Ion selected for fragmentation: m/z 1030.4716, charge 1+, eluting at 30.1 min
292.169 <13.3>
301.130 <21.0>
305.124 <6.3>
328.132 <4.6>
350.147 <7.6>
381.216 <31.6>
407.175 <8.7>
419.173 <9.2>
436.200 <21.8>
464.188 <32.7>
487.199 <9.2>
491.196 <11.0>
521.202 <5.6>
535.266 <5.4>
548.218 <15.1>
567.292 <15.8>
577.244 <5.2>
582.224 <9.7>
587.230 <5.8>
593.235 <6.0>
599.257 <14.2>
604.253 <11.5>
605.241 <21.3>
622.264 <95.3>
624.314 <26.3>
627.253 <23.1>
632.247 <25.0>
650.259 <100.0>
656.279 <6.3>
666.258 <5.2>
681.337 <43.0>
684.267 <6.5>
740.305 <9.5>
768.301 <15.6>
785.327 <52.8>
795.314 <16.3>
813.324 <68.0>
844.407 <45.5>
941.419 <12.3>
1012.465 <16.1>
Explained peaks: 381.216 [y3 +YKA], 567.292 [y4 +W], 624.314 [y5 +G], 681.337 [y6 +G], 844.407 [y7 +Y], 464.188 [b5], 650.259 [b6 +W], 813.324 [b7 +Y], 941.419 [b8 +K], 632.247 [b6-18], 795.314 [b7-18], 622.264 [a6], 785.327 [a7], 1012.465 [precursor-18], 292.169 [int(YK)], 301.130 [int(GGW)], 350.147 [int(WY)], 407.175 [int(GWY)], 535.266 [int(GWYK)]
Candidate sequences:
1. GEYGGWYKA	99%
Formula: C49H63N11O14
Intensity explained: 74%
From protein: Kinesin light chain 1 (KLC1, Q07866)
Position in protein: 447-455
Taxon: Homo sapiens
Order not fixed by the main ion series: G1-E2

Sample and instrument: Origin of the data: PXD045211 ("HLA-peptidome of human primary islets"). Organism of origin: Homo sapiens. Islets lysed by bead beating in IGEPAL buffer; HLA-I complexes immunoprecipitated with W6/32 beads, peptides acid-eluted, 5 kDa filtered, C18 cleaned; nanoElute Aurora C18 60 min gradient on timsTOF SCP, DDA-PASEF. Sample conditions: material: pancreatic islets; clinical group: non-diabetic donor; treatment: none (untreated); extract: HLA class I-bound peptides (W6/32 immunoprecipitation). The workflow contained no protease digestion step. Data were collected on timsTOF SCP.